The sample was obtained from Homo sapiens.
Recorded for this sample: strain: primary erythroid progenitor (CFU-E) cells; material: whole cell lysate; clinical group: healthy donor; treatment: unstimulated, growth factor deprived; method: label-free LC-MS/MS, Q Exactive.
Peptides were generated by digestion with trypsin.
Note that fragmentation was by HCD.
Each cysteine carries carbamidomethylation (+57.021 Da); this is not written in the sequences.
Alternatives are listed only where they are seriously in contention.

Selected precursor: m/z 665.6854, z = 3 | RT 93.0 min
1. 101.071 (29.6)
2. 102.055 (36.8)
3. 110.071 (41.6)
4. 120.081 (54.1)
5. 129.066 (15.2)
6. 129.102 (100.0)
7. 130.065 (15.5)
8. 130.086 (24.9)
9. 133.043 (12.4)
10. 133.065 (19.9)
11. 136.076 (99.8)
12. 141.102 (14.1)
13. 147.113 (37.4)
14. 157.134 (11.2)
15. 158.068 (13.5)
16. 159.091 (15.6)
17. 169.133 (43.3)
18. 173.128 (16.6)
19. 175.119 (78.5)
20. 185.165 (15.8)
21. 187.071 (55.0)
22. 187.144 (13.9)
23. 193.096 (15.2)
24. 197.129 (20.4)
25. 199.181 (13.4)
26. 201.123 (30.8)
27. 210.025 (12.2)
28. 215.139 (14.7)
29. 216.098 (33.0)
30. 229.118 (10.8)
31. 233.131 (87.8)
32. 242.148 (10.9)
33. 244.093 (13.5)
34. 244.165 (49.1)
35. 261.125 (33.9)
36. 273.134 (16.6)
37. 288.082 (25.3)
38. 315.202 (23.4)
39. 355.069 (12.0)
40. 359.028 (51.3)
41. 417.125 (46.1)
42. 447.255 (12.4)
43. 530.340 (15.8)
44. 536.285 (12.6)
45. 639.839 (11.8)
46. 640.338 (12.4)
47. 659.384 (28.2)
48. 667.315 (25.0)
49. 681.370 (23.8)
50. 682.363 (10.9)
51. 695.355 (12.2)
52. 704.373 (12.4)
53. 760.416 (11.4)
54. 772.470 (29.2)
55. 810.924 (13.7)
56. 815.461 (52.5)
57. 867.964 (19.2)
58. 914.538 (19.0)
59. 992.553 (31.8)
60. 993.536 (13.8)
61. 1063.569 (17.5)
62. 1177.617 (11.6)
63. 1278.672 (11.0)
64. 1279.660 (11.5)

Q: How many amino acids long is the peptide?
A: Its length is 17 residues.

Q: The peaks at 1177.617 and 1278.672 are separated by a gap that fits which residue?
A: Observed 101.055, residue mass 101.048, matched to threonine (T).

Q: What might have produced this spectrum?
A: M[+15.9949]LNTLQTNAGYLEQVKR - 0.99

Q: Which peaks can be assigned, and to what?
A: 175.119 [y1], 530.340 [y4], 659.384 [y5], 772.470 [y6], 992.553 [y8], 1063.569 [y9], 1177.617 [y10], 1278.672 [y11], 639.839 [y11 2+], 760.416 [y13 2+], 810.924 [y14 2+], 867.964 [y15 2+], 261.125 [b2], 695.355 [y12-NH3 2+], 197.129 [b2-CH4SO], 233.131 [a2], 101.071 [imm(Q)], 102.055 [imm(E)], 136.076 [imm(Y)], 640.338 [y11 2+ isotope]